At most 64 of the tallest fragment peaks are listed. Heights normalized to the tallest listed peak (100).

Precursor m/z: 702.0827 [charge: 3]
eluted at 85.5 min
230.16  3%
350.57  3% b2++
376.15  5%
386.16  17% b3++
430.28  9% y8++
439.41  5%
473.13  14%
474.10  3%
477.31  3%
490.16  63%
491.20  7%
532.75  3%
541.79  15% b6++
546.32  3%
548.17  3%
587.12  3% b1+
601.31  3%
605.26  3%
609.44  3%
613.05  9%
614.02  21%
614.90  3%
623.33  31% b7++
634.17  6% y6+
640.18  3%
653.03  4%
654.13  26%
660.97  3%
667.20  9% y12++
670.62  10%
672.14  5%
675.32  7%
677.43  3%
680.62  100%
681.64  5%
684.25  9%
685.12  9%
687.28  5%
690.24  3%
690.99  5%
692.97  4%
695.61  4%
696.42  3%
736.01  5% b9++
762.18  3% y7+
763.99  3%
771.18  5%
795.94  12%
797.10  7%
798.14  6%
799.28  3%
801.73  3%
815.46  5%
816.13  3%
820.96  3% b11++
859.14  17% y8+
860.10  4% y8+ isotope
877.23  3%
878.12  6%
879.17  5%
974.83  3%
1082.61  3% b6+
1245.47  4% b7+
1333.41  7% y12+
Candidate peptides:
#1 [TMT6plex]-K[TMT6plex]LAPITYPQGLAM[Oxidation]AR [99%]
Mods: a TMT 6/10/11-plex tag on the N-terminus, a TMT 6/10/11-plex tag on K1 and oxidation on M13 | Precursor error: -0.8 ppm | Cleavages seen: 8 of 14 | From protein: Ras-related C3 botulinum toxin substrate 3 (Rac3, P60764) | Protein positions: 133-147 | Taxon: Mus musculus | Measured neutral mass: 2103.226 Da

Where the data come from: The sample material stems from Mus musculus. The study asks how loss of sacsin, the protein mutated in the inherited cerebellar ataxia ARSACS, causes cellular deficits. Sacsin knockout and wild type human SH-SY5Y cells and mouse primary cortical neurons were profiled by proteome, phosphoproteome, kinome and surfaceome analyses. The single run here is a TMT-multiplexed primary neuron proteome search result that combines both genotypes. Protein cleavage by trypsin. The method of fragmentation was CID. Low-resolution MS/MS; allow 0.5 m/z on fragment masses.